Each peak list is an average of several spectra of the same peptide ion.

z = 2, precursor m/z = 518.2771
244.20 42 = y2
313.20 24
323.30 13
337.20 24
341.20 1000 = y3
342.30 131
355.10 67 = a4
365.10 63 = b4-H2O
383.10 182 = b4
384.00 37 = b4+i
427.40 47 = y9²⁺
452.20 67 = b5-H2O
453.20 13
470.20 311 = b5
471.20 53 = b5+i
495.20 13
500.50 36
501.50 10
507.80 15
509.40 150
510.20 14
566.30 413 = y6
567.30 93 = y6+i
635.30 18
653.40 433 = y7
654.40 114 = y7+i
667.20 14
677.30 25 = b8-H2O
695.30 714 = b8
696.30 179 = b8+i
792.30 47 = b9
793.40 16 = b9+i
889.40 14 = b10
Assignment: Q(-17.03)ASISGPAPPK (confidence 0.99)
Modifications: cyclisation to pyroglutamate on Q1
Chemical formula: C46H74N12O15
Bonds covered: 6 of 10
Species: Rattus norvegicus

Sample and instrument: The material is from Rattus norvegicus. Ion dissociation was performed by CID. MS2 resolution: low (0.5 m/z tolerance).